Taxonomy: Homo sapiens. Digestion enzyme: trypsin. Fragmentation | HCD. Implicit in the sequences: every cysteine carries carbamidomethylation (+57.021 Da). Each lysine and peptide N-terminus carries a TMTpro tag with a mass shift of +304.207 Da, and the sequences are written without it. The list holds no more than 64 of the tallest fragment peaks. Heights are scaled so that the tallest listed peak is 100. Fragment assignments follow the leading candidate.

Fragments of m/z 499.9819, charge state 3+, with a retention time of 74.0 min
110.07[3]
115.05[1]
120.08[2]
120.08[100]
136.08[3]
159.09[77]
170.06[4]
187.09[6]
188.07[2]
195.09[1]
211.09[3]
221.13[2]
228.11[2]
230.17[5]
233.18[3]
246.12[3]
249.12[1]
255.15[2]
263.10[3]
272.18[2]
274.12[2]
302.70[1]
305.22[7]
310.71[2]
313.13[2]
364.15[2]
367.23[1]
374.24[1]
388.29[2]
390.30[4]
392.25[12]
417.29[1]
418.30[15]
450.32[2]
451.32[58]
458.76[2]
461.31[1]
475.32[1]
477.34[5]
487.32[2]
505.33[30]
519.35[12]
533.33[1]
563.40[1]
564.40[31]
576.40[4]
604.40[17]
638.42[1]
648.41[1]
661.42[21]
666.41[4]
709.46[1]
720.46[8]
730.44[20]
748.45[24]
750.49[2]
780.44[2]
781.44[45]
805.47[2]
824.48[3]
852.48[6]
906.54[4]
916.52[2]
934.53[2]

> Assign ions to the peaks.
159.09,immonium W
246.12,int(SW-CO)
274.12,int(SW)
305.22,whole tag
367.23,y(3)-NH3++
392.25,b(1)
451.32,y(1)
477.34,a(2)
487.32,b(2)-H2O
505.33,b(2)
564.40,y(2)
576.40,a(3)
604.40,b(3)
661.42,b(4)
720.46,a(5)
730.44,b(5)-H2O
748.45,b(5)
750.49,y(3)
906.54,a(6)
916.52,b(6)-H2O
934.53,b(6)

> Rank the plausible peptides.
- SLVGSWLK	0.99